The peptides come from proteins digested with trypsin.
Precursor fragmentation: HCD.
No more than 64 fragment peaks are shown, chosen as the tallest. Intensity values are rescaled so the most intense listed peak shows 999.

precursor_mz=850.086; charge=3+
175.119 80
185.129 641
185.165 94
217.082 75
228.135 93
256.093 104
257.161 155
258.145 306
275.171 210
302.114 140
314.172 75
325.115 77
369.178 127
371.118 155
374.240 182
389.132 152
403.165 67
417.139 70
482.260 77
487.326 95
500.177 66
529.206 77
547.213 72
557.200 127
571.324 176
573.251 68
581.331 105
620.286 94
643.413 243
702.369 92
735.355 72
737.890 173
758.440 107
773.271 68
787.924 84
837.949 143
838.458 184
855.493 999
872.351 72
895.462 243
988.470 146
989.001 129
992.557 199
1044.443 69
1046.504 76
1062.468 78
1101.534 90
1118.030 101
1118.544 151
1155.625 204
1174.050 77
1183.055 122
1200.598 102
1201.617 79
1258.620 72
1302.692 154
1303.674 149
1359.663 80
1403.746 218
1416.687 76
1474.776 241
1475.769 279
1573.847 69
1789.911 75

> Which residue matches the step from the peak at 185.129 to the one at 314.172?
Between the peaks lies a gap of 129.043, matching glutamate (E), for which the residue mass is 129.043.

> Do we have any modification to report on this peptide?
Yes (deamidation on N17).

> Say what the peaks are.
185.13 -> b2, 217.08 -> int DT, 228.14 -> int VQ, 257.16 -> y2-H2O, 258.15 -> y2-NH3, 275.17 -> y2, 302.11 -> int DW, 314.17 -> b3, 369.18 -> int PN(deam)GV, 374.24 -> y3, 389.13 -> int EGSD, 403.17 -> int WDT, 417.14 -> int DWD, 482.26 -> int PN(deam)GVI, 487.33 -> y4, 573.25 -> b6, 581.33 -> int PN(deam)GVIV, 643.41 -> y6, 702.37 -> y12 2+, 737.89 -> y13 2+, 758.44 -> y7, 837.95 -> y15 2+, 838.46 -> y8-NH3, 855.49 -> y8, 895.46 -> y16 2+, 992.56 -> y9, 1118.03 -> y20 2+, 1155.63 -> y10, 1174.05 -> y21-NH3 2+, 1302.69 -> y11, 1403.75 -> y12, 1474.78 -> y13, 1475.77 -> y13 iso1, 1573.85 -> y14, 1789.91 -> y16

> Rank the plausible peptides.
AIEGSDWDTVATFYHPN(deam)GVIVQK (98%)

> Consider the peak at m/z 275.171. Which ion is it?
At m/z 275.171: y2, corresponding to the last 2 residues (QK), charge 1+.